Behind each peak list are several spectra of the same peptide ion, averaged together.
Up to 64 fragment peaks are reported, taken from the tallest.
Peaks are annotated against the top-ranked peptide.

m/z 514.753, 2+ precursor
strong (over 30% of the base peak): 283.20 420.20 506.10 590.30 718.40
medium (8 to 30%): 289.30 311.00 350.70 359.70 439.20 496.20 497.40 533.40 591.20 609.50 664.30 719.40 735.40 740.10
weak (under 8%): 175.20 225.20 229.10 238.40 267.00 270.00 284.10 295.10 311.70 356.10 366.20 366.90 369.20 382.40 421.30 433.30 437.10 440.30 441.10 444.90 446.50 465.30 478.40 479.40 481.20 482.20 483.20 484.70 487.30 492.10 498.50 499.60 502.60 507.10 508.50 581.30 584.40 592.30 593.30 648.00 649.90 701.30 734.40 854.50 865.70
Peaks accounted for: y1 +R = 175.20, y2 +N = 289.30, y3 +M = 420.20, y4 +L = 533.40, y5 +G = 590.30, y6 +Q = 718.40, y6++ = 359.70, y7++ +F = 433.30, b2 +YF = 311.00, b3 +Q = 439.20, b4 +G = 496.20, b5 +L = 609.50, y6-NH3 = 701.30, a2 = 283.20, a5 = 581.30, parent-H2O++ = 506.10, b3 iso1 = 440.30, y5 iso1 = 591.20, y6 iso1 = 719.40
Peptide call: YFQGLMNR - very strong
Modifications: none
Molecular formula: C46H69N13O12S
Calculated monoisotopic mass: 1027.4909 Da
Bonds covered: 7 of 7
Residues the ladder does not order: none

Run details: The sample is from Rattus norvegicus. Fragmented using CID. Low-resolution MS/MS; allow 0.5 m/z on fragment masses.